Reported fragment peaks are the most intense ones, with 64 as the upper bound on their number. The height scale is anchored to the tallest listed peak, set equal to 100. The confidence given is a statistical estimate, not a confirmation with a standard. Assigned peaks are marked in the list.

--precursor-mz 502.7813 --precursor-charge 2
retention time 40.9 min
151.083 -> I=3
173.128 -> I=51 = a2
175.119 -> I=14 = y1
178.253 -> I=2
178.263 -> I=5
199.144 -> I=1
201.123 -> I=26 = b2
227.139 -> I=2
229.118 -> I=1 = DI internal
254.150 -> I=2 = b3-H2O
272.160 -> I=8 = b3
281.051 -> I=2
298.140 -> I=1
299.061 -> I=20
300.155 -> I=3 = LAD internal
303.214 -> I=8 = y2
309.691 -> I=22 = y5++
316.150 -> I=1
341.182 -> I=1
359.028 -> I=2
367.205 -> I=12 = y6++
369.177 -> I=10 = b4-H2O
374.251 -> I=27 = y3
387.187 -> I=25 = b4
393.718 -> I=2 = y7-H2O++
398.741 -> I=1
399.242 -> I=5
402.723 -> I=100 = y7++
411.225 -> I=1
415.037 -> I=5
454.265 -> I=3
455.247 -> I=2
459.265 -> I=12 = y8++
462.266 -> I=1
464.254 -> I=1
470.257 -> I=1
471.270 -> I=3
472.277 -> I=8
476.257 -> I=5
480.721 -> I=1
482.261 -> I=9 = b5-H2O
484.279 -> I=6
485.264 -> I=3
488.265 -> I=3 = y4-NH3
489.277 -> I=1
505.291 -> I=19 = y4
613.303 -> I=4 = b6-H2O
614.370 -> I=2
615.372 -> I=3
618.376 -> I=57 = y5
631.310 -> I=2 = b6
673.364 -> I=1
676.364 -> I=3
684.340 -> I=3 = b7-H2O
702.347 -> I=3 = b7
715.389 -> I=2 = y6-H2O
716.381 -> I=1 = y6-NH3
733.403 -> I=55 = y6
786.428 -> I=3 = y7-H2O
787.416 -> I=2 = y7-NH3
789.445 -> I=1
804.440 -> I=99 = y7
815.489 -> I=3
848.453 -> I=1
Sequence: SLADIMAKR
P(correct): 99%
Other contenders: none in contention
Chemical formula: C42H77N13O13S; Precursor error: -0.4 ppm; Backbone bonds with an ion: 8 of 8; Observed mass: 1003.548 Da

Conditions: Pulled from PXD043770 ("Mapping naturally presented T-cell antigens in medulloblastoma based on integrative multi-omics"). The sample originates from Homo sapiens. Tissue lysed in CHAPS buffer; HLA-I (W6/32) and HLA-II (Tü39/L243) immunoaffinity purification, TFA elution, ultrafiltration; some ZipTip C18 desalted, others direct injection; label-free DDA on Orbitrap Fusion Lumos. Experimental condition: material: brain tumor tissue; clinical group: medulloblastoma; extract: HLA class I immunoprecipitation (W6/32). There was no protease digestion in this experiment. Acquisition: CID on Orbitrap Fusion Lumos.